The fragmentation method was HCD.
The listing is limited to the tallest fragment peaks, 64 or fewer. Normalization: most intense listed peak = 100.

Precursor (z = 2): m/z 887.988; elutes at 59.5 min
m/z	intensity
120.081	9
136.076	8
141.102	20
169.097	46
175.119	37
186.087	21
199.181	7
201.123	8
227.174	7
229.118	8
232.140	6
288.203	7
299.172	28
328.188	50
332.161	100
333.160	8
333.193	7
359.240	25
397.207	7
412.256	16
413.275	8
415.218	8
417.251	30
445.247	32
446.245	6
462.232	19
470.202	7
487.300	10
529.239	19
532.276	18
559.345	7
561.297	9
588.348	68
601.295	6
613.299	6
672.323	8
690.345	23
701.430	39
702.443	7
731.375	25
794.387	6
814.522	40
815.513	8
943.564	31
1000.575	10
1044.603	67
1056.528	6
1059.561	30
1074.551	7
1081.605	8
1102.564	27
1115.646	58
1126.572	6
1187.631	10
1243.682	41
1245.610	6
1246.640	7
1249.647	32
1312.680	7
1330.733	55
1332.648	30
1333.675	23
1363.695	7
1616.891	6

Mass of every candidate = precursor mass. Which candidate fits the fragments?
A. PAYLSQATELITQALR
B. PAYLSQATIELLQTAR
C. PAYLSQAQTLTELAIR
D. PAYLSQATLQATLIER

It's A: PAYLSQATELITQALR. b and y ions with a match: 19 for A, 15 for B, 13 for C and 12 for D.

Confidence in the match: 99%
Fragment ions: y1 175.119 | y2 288.203 | y3 359.240 | y4 487.300 | y5 588.348 | y6 701.430 | y7 814.522 | y8 943.564 | y9 1044.603 | y10 1115.646 | y11 1243.682 | y12 1330.733 | b2 169.097 | b3 332.161 | b4 445.247 | b5 532.276 | b7 731.375 | b10 1074.551 | b11 1187.631 | b10-18 1056.528 | a2 141.102 | a4 417.251 | internal LI-28 199.181 | internal LS 201.123 | internal LI 227.174 | internal ATEL 415.218 | Y immonium 136.076